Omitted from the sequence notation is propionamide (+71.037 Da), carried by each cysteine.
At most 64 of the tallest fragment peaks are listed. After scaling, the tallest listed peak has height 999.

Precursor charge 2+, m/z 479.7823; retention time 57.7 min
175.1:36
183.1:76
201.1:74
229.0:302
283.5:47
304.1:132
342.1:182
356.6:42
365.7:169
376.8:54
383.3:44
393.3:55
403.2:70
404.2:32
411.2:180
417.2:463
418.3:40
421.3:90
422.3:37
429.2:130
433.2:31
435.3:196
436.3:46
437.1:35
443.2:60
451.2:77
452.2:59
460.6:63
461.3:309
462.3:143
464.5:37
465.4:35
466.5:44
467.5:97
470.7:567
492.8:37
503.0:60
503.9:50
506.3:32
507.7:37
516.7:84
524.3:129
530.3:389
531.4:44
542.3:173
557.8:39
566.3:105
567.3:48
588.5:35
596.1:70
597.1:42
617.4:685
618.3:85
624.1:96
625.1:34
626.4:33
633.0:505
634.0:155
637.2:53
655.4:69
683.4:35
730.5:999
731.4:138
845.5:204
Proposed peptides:
1) IDLSILER (confident)
Modified residues: none
Elemental formula: C42H75N11O14
Matched intensity: 61%
Peak labels:
  175.1 y1
  304.1 y2
  417.2 y3
  530.3 y4
  617.4 y5
  730.5 y6
  365.7 y6^2
  845.5 y7
  229.0 b2
  342.1 b3
  429.2 b4
  542.3 b5
  655.4 b6
  411.2 b4-18
  524.3 b5-18
  201.1 a2
  470.7 p-18^2
  418.3 y3+i
  531.4 y4+i
  618.3 y5+i
  731.4 y6+i

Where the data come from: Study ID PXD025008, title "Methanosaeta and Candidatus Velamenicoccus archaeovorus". Conditions of this sample: run type: fraction series; organism: Methanosaeta and Candidatus Velamenicoccus archaeovorus (enrichment culture); material: cells; medium: methanogenic medium with limonene as carbon source; extract: 10 000 S pellet (10kS cells); fraction: gel slice 04. Digestion protease: trypsin. Note that the data were acquired on LTQ Orbitrap Velos with CID fragmentation. Fragment tolerance: 0.5 m/z.